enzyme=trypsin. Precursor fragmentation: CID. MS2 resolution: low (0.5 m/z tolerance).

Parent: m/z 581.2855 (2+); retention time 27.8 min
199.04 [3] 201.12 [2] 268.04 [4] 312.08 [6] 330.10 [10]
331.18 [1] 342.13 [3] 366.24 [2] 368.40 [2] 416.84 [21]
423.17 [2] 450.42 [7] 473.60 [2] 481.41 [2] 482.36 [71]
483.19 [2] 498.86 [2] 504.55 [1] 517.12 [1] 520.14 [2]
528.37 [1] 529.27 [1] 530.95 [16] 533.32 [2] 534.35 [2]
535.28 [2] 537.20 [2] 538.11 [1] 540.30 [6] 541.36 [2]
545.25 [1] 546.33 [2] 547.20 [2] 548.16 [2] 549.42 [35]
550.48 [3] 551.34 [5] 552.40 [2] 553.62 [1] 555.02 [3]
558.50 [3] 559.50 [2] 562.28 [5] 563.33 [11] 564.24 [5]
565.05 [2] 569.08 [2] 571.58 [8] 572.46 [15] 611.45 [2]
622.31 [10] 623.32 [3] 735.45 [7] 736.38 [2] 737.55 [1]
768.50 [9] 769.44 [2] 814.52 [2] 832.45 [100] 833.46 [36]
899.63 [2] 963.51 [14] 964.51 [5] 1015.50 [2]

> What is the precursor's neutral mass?
From (m/z − 1.00728) × 2 we get 1160.556 Da.

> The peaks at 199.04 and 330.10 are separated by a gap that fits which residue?
Between the peaks lies a gap of 131.06, matching methionine (M), for which the residue mass is 131.04.

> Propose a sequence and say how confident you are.
#1 TPMPIAQM[Oxidation]EK	0.99

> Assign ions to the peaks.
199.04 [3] [b2] 201.12 [2] [?] 268.04 [4] [?] 312.08 [6] [b3-H2O] 330.10 [10] [b3]
331.18 [1] [?] 342.13 [3] [?] 366.24 [2] [?] 368.40 [2] [?] 416.84 [21] [y7 2+]
423.17 [2] [y3] 450.42 [7] [?] 473.60 [2] [?] 481.41 [2] [?] 482.36 [71] [y8 2+]
483.19 [2] [?] 498.86 [2] [?] 504.55 [1] [?] 517.12 [1] [?] 520.14 [2] [?]
528.37 [1] [?] 529.27 [1] [?] 530.95 [16] [y9 2+] 533.32 [2] [?] 534.35 [2] [y4-NH3]
535.28 [2] [?] 537.20 [2] [?] 538.11 [1] [?] 540.30 [6] [b5] 541.36 [2] [b5 13C]
545.25 [1] [?] 546.33 [2] [?] 547.20 [2] [?] 548.16 [2] [?] 549.42 [35] [?]
550.48 [3] [?] 551.34 [5] [y4] 552.40 [2] [y4 13C] 553.62 [1] [?] 555.02 [3] [?]
558.50 [3] [?] 559.50 [2] [?] 562.28 [5] [?] 563.33 [11] [?] 564.24 [5] [?]
565.05 [2] [?] 569.08 [2] [?] 571.58 [8] [?] 572.46 [15] [precursor-H2O 2+] 611.45 [2] [?]
622.31 [10] [y5] 623.32 [3] [y5 13C] 735.45 [7] [y6] 736.38 [2] [y6 13C] 737.55 [1] [?]
768.50 [9] [?] 769.44 [2] [?] 814.52 [2] [?] 832.45 [100] [y7] 833.46 [36] [y7 13C]
899.63 [2] [?] 963.51 [14] [y8] 964.51 [5] [y8 13C] 1015.50 [2] [?]

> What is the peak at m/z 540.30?
m/z 540.30 = b5; the first 5 residues (TPMPI), charge 1+.

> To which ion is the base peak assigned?
Peak at m/z 832.45, assigned y7: the last 7 residues (PIAQMEK), charge 1+.

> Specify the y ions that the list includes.
y3, y4, y5, y6, y7, y8 and y9.